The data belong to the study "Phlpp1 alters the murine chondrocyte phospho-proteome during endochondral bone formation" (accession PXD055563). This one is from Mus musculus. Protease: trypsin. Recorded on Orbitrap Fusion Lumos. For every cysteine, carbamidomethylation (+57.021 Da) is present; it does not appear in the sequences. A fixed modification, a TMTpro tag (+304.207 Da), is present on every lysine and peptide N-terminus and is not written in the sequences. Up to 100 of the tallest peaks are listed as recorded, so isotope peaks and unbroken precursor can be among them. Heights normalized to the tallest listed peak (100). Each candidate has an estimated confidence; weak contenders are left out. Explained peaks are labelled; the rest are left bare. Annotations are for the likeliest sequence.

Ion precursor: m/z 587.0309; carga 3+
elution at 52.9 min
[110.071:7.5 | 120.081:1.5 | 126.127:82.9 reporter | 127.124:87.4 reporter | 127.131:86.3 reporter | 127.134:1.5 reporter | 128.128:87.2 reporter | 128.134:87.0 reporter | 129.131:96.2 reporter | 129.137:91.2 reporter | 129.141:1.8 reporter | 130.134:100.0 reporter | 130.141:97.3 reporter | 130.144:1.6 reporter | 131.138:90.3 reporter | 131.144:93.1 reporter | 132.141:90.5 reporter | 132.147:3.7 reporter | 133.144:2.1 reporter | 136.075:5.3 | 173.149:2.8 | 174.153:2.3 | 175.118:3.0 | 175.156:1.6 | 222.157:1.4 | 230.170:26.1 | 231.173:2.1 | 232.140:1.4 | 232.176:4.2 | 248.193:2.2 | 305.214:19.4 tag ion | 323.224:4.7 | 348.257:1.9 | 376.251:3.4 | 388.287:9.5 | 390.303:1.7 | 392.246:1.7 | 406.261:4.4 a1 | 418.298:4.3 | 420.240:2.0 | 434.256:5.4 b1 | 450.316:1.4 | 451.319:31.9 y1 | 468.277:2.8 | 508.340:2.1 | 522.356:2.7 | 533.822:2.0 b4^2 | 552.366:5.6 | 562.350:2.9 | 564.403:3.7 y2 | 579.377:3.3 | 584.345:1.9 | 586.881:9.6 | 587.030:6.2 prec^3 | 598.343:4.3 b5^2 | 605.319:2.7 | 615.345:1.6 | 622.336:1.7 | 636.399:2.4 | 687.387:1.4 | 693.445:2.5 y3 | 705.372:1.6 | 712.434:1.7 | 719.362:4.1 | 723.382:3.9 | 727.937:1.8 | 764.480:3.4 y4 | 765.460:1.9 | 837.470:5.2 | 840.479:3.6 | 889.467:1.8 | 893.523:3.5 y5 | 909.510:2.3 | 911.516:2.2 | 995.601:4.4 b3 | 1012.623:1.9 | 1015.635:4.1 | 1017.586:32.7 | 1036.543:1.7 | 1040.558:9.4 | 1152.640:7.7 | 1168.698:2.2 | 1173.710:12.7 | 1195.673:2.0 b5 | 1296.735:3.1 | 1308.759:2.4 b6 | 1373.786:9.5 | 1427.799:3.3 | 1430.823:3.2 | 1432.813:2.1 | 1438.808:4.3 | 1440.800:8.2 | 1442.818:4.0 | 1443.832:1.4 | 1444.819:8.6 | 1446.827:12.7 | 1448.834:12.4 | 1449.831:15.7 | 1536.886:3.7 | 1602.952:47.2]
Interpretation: EKEAELK
Certainty: fairly high
PTMs: only the fixed ones; Chemical formula: C60[13C]21H138N12[15N]6O23; Monoisotopic mass: 1758.0709 Da; Share of listed intensity explained: 76%; Residues the ladder does not order: none